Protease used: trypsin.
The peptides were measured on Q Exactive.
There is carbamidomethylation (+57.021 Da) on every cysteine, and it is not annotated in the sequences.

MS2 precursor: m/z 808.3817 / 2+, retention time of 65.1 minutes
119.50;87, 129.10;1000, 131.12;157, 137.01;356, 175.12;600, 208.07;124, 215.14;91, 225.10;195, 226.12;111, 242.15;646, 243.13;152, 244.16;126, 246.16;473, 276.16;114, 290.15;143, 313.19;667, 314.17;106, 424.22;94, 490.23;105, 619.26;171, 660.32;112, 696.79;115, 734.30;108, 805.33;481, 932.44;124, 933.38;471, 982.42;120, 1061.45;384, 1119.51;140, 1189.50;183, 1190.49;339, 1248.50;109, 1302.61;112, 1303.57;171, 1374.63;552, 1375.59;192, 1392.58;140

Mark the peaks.
175.12  y1
290.15  y2
490.23  y4
619.26  y5
734.30  y6
805.33  y7
933.38  y8
1061.45  y9
1190.49  y10
1303.57  y11
1374.63  y12
242.15  b2
313.19  b3
215.14  internal LQ[Deamidated]-CO
243.13  internal LQ[Deamidated]
314.17  internal ALQ[Deamidated]

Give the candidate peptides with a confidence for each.
* IQALQ[Deamidated]QQADEAEDR (confidence 98%)

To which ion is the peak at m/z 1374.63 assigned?
mz=1374.63; ion=y12; description=the last 12 residues (ALQQQADEAEDR), charge 1+

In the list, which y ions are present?
y1, y2, y4, y5, y6, y7, y8, y9, y10, y11 and y12.

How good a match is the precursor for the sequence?
The theoretical m/z is 808.3815, which gives an error of +0.2 ppm.

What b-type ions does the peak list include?
b2 and b3.